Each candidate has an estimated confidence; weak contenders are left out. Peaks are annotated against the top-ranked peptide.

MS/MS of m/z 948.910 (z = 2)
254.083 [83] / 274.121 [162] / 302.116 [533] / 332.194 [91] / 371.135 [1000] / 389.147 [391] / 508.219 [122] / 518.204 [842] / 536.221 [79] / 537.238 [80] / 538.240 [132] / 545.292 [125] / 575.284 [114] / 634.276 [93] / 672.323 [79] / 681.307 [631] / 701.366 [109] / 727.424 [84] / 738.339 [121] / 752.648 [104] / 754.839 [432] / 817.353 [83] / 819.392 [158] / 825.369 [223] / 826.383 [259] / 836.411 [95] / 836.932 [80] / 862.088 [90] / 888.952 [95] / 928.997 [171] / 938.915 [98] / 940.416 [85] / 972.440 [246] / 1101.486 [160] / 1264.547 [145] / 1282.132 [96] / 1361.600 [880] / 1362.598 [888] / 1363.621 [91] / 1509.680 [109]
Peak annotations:
y4: 332.194
y7: 575.284
y8: 738.339
y9: 825.369
y10: 972.440
y11: 1101.486
y12: 1264.547
y13: 1361.600
y13^2: 681.307
y14^2: 754.839
b2: 302.116
b3: 389.147
b4: 536.221
b3-18: 371.135
b4-18: 518.204
a2: 274.121
a4: 508.219
internal-FPYE: 537.238
y13 M+1: 1362.598
First choice: DWSFPYEFSYGADGGAK 0.99
Monoisotopic mass: 1895.8002 Da; Matched intensity: 75%; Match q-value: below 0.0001; Measured neutral mass: 1895.805 Da; Order taken from the database: D1-W2, G11-D13, G14-K17

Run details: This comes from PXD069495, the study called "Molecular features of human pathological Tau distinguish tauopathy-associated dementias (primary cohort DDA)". The specimen is from Homo sapiens. Recorded for this sample: material: cerebral cortex; clinical group: Alzheimer disease; extract: sarkosyl-insoluble fraction. The sample was digested using trypsin. Tandem mass spectra were obtained on timsTOF Pro.